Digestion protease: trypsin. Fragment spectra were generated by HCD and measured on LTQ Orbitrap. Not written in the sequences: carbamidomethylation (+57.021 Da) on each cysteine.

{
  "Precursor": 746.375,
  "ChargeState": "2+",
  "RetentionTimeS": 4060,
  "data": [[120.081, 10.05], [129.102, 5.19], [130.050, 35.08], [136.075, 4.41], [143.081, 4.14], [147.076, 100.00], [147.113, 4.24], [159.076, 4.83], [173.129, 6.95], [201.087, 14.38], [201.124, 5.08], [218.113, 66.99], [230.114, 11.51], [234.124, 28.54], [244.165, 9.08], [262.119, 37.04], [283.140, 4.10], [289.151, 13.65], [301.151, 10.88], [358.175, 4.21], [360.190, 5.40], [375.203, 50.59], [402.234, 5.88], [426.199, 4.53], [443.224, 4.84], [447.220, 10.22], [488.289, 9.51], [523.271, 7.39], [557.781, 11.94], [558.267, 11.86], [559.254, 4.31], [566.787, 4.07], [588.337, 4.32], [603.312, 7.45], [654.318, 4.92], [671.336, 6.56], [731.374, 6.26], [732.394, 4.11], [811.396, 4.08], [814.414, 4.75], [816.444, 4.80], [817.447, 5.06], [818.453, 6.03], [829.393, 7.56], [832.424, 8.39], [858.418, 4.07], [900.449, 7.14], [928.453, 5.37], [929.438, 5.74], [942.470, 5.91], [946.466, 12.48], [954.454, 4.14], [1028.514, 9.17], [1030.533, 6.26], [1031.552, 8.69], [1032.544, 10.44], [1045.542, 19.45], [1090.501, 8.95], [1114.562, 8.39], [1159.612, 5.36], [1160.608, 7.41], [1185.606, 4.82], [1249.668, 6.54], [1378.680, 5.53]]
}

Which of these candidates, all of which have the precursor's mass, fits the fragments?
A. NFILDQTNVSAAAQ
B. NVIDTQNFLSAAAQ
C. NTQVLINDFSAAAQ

A, i.e. NFILDQTNVSAAAQ.

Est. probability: 0.99
Assigned peaks: 120.081 (immonium F); 130.050 (y1-NH3); 143.081 (internal AA); 147.076 (y1); 159.076 (internal SA); 201.087 (y2-NH3); 218.113 (y2); 230.114 (internal QT); 234.124 (a2); 262.119 (b2); 283.140 (internal NVS-H2O); 289.151 (y3); 301.151 (internal NVS); 358.175 (b3-NH3); 360.190 (y4); 375.203 (b3); 443.224 (internal QTNV); 447.220 (y5); 488.289 (b4); 603.312 (b5); 731.374 (b6); 814.414 (b7-H2O); 832.424 (b7); 928.453 (b8-H2O); 929.438 (b8-NH3); 946.466 (b8); 1028.514 (b9-NH3); 1045.542 (b9); 1114.562 (b10-H2O); 1185.606 (b11-H2O)